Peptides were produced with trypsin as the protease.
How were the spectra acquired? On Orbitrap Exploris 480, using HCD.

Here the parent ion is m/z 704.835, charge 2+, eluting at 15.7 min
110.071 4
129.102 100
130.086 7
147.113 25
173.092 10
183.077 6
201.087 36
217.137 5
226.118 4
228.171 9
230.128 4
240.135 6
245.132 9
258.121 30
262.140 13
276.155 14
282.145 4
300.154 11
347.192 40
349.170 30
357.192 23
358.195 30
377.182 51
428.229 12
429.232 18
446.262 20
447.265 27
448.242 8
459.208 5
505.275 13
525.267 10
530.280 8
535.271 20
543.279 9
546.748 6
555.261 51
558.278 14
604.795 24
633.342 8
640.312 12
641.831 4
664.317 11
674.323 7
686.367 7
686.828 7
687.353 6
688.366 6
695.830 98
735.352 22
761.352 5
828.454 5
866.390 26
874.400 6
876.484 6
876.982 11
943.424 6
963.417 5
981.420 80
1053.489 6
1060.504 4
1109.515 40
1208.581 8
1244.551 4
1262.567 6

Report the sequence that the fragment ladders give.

The precursor, m/z 704.835 with charge state 2+, has neutral mass 1407.655 Da.

y-ion series, C-terminus onward, starting at 19.018 (water plus a proton):
y1 147.113: +128.095 = K
y2 262.140: +115.027 = D
y3 349.170: +87.030 = S
y4 448.242: +99.072 = V
y5 535.271: +87.029 = S
y6 664.317: +129.046 = E
y7 735.352: +71.035 = A
y8 866.390: +131.038 = M
y9 981.420: +115.030 = D
y10 1109.515: +128.095 = K
y11 1208.581: +99.066 = V
Final y -> MH+: 200.08 = possibly A + E, or C + P (order not shown)

b series, N-terminal end first, starting from the mass of a proton (1.007):
b2 201.087: +200.080 = possibly A + E, or C + P (order not shown)
b3 300.154: +99.067 = V
b5 543.279: +243.125 = possibly D + K, or R + S (order not shown)
b6 674.323: +131.044 = M
b8 874.400: +200.077 = possibly A + E, or C + P (order not shown)
b10 1060.504: +186.104 = possibly S + V (order not shown)
b12 1262.567: +202.063 = possibly A + M, or C + V, or D + S (order not shown)
From the last b ion up to MH+ less water: 128.09 = K

Partial sequence: <gap 200.080>VKDMAESVSDK.

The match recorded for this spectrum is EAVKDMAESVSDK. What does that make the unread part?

200.080 = EA (calculated 200.080)
Whole peptide: calculated 1407.655 Da, measured 1407.655.

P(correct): 99%
What each peak is: 129.102 = y_1-H2O; 130.086 = y_1-NH3; 147.113 = y_1; 173.092 = a_2; 183.077 = b_2-H2O; 201.087 = b_2; 228.171 = VK internal; 262.140 = y_2; 282.145 = b_3-H2O; 300.154 = b_3; 349.170 = y_3; 448.242 = y_4; 525.267 = b_5-H2O; 535.271 = y_5; 543.279 = b_5; 546.748 = y_10-NH3++; 555.261 = y_10++; 604.795 = y_11++; 640.312 = y_12++; 664.317 = y_6; 674.323 = b_6; 695.830 = precursor-H2O++; 735.352 = y_7; 866.390 = y_8; 874.400 = b_8; 943.424 = b_9-H2O; 963.417 = y_9-H2O; 981.420 = y_9; 1060.504 = b_10; 1109.515 = y_10; 1208.581 = y_11; 1244.551 = b_12-H2O; 1262.567 = b_12